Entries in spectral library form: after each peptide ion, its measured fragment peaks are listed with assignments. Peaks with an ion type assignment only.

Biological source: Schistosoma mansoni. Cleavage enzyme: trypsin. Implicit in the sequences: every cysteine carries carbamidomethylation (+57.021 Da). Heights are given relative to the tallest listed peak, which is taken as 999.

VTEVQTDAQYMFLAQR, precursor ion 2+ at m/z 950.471
136.076/36 "immonium Y"
173.129/59 "a2"
175.119/120 "y1"
183.113/426 "b2-H2O"
200.103/26 "int. AQ"
201.123/176 "b2"
203.102/22 "int. TE-CO"
213.087/70 "int. TE-H2O"
228.134/93 "int. VQ"
231.097/100 "int. TE"
303.178/75 "y2"
312.156/499 "b3-H2O"
330.166/330 "b3"
374.214/209 "y3"
401.240/50 "a4"
411.224/29 "b4-H2O"
416.177/38 "int. QTDA"
429.233/72 "b4"
458.223/42 "int. TEVQ"
487.299/165 "y4"
634.368/255 "y5"
765.407/249 "y6"
928.472/474 "y7"
1056.530/347 "y8"
1110.548/21 "y9-NH3"
1127.567/704 "y9"
1242.593/655 "y10"
1326.627/39 "y11-NH3"
1343.641/999 "y11"
1453.683/69 "y12-H2O"
1454.683/341 "y12-NH3"
1471.694/809 "y12"
Conf.: near certain